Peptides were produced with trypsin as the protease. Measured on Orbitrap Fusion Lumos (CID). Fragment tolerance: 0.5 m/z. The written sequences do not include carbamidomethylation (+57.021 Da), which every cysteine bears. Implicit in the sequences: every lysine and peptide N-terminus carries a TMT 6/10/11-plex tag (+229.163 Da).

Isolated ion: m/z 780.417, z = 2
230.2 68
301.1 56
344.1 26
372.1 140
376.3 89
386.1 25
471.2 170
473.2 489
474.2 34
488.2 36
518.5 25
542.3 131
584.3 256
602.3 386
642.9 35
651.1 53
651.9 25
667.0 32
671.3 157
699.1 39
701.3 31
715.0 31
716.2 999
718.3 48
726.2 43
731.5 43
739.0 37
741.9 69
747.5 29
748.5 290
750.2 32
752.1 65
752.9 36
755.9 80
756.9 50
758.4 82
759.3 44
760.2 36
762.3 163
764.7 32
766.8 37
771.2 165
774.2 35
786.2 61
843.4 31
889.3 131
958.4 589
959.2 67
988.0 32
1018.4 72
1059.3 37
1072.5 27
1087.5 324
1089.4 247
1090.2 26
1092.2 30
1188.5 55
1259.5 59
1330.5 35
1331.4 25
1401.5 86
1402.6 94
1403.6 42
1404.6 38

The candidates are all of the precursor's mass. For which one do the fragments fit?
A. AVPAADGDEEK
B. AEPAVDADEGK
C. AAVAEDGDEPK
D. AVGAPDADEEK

AAVAEDGDEPK (C). Tally of matched b and y ions: 3 for A, 4 for B, 18 for C and 3 for D.

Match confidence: confident
Marked peaks:
376.3	y1
473.2	y2
602.3	y3
889.3	y6
1018.4	y7
1089.4	y8
1188.5	y9
1259.5	y10
301.1	b1
372.1	b2
471.2	b3
542.3	b4
671.3	b5
786.2	b6
843.4	b7
958.4	b8
1087.5	b9
584.3	y3-H2O
344.1	a2
758.4	a6
771.2	parent-H2O^2
474.2	y2 iso1
959.2	b8 iso1